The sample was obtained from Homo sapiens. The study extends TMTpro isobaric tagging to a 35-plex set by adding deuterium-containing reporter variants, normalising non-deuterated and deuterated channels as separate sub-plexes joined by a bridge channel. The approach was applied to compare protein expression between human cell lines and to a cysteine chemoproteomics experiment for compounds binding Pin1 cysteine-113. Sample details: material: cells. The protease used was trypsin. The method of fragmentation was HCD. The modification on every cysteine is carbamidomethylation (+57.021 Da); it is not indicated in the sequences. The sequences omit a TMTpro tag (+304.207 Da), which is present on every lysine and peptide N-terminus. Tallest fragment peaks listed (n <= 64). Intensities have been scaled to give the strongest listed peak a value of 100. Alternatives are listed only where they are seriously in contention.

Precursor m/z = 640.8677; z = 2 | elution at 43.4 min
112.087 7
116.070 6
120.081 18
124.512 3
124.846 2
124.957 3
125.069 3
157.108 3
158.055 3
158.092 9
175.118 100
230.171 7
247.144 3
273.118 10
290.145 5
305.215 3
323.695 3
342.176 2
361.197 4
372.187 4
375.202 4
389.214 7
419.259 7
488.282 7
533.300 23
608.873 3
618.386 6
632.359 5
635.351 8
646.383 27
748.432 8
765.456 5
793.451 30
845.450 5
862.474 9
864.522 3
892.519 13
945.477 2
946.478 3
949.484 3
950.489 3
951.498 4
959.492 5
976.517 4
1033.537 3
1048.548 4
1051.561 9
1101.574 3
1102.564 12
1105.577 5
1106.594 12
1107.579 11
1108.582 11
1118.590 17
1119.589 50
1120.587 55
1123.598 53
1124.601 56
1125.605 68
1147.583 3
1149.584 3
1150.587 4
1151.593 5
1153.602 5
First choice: NNLFVVDR
Estimated probability: 99%
Matched intensity: 42% | Bond coverage: 7 of 7 | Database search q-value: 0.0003 | Protein match: AT-rich interactive domain-containing protein 1B (ARID1B, Q8NFD5) | Measured neutral mass: 1279.721 Da | Order taken from the database: none
Fragment ions:
112.087 7 imm R-NH3
116.070 6 unknown
120.081 18 imm F
124.512 3 unknown
124.846 2 unknown
124.957 3 unknown
125.069 3 unknown
157.108 3 y1-H2O
158.055 3 unknown
158.092 9 y1-NH3
175.118 100 y1
230.171 7 unknown
247.144 3 unknown
273.118 10 y2-NH3
290.145 5 y2
305.215 3 cleaved tag
323.695 3 unknown
342.176 2 unknown
361.197 4 unknown
372.187 4 y3-NH3
375.202 4 NLF internal
389.214 7 y3
419.259 7 b1
488.282 7 y4
533.300 23 b2
608.873 3 unknown
618.386 6 a3
632.359 5 precursor-NH3^2
635.351 8 y5
646.383 27 b3
748.432 8 y6
765.456 5 a4
793.451 30 b4
845.450 5 y7-NH3
862.474 9 y7
864.522 3 a5
892.519 13 b5
945.477 2 unknown
946.478 3 unknown
949.484 3 unknown
950.489 3 unknown
951.498 4 unknown
959.492 5 unknown
976.517 4 unknown
1033.537 3 unknown
1048.548 4 unknown
1051.561 9 unknown
1101.574 3 unknown
1102.564 12 unknown
1105.577 5 unknown
1106.594 12 unknown
1107.579 11 unknown
1108.582 11 unknown
1118.590 17 unknown
1119.589 50 unknown
1120.587 55 unknown
1123.598 53 unknown
1124.601 56 unknown
1125.605 68 unknown
1147.583 3 unknown
1149.584 3 unknown
1150.587 4 unknown
1151.593 5 unknown
1153.602 5 unknown